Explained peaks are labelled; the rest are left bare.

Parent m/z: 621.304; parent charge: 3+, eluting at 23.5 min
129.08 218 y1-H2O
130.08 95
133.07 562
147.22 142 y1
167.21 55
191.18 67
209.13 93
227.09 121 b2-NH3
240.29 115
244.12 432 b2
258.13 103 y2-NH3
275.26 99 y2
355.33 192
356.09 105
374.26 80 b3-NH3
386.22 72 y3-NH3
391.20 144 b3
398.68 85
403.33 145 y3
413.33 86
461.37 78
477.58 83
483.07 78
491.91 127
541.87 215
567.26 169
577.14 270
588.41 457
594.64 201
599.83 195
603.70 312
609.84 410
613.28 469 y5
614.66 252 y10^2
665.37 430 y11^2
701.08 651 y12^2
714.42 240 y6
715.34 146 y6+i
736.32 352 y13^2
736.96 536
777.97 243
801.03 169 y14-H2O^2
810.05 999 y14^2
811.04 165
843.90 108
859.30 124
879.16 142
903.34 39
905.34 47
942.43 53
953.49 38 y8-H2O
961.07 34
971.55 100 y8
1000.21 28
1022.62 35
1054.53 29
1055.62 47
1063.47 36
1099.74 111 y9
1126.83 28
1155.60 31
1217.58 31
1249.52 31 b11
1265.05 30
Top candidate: DQM(ox)AATEQEKTPLQQK
Confidence in the match: 0.99
Mods: oxidation on M3; Chemical formula: C76H128N22O30S; Monoisotopic mass: 1860.8887 Da; Intensity explained: 49%; Cleavages seen: 12 of 15; Neutral mass: 1860.890 Da; Residues the ladder does not order: D1-Q2, E9-K10, P12-L13

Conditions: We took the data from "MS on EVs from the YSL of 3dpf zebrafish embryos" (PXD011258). The biological source of the sample is Danio rerio. The study characterises extracellular vesicles (exosomes) in zebrafish using CD63-pHluorin as a marker. EVs from cultured zebrafish fibroblasts were profiled first. Then EVs from dissociated 3 dpf embryos expressing CD63-pHluorin in the yolk syncytial layer were enriched by GFP-trap and compared with a background pull-down from non-expressing control embryos. Sample conditions: material: extracellular vesicles. Proteins were digested with trypsin. The mass spectrometer used was LTQ Orbitrap, with HCD as the fragmentation method. Fragment tolerance: 0.5 m/z.